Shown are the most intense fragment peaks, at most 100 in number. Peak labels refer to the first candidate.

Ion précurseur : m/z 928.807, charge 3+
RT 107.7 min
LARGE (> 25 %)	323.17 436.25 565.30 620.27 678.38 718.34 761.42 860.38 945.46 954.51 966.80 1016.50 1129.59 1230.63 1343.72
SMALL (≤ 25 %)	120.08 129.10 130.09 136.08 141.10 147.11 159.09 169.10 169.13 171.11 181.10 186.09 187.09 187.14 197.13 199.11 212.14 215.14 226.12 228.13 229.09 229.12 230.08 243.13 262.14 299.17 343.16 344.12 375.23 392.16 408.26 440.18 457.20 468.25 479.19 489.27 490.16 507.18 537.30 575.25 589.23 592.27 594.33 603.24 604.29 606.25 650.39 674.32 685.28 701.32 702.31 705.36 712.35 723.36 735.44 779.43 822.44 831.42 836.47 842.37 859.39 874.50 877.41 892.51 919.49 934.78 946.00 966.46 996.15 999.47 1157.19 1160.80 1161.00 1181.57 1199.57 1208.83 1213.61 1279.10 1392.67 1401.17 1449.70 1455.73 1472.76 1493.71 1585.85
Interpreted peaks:
  129.10 y_1-H2O
  130.09 y_1-NH3
  136.08 immonium Y
  147.11 y_1
  171.11 int. TP-CO
  181.10 int. TP-H2O
  186.09 int. AN
  187.14 int. IT-CO
  197.13 int. IT-H2O
  199.11 int. TP
  215.14 int. IT
  226.12 int. PQ
  228.13 int. NL
  229.09 int. NN
  229.12 b_2
  230.08 int. DN
  243.13 int. LE
  262.14 y_2
  299.17 int. IAN
  323.17 int. PPQ
  343.16 b_3
  344.12 int. DNN
  375.23 y_3
  392.16 int. NNY
  436.25 int. PPQL
  440.18 b_4-NH3
  457.20 b_4
  468.25 int. PQLE
  489.27 y_4
  507.18 int. DNNY
  565.30 y_10++
  592.27 a_5
  603.24 b_5-NH3
  604.29 y_5
  620.27 b_5
  678.38 int. PPQLEI
  701.32 b_6-H2O
  702.31 b_6-NH3
  718.34 y_6
  831.42 y_7
  859.39 b_8-H2O
  860.38 b_8-NH3
  877.41 b_8
  945.46 y_8
  946.00 y_17-NH3++
  954.51 y_17++
  999.47 y_9-NH3
  1016.50 y_9
  1129.59 y_10
  1181.57 b_11-H2O
  1199.57 b_11
  1213.61 y_11-NH3
  1230.63 y_11
  1343.72 y_12
  1455.73 y_13-NH3
  1472.76 y_13
  1585.85 y_14
Likeliest peptide: IDNNYVGTPPQLEITIANLNDNIDK (99%)
Modifications: none
Formula: C121H194N32O43
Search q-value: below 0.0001
Source protein: [histone H3]-lysine(4) N-trimethyltransferase (LOC113503142, A0A7E5WK94)
Protein's organism: Trichoplusia ni
Precursor neutral mass: 2783.399 Da
Residues whose order the peaks leave open: I1-D2, V6-T8, P9-Q11

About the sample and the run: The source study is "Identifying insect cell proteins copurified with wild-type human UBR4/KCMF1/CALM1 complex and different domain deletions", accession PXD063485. Source species: Trichoplusia ni. Conditions of this sample: strain: High Five cells; material: purified recombinant human UBR4/KCMF1/CALM1 complex with copurified insect proteins; extract: HisTrap affinity and size-exclusion purification. The sample was digested using trypsin. Fragmentation by HCD; spectra measured on Orbitrap Exploris 480.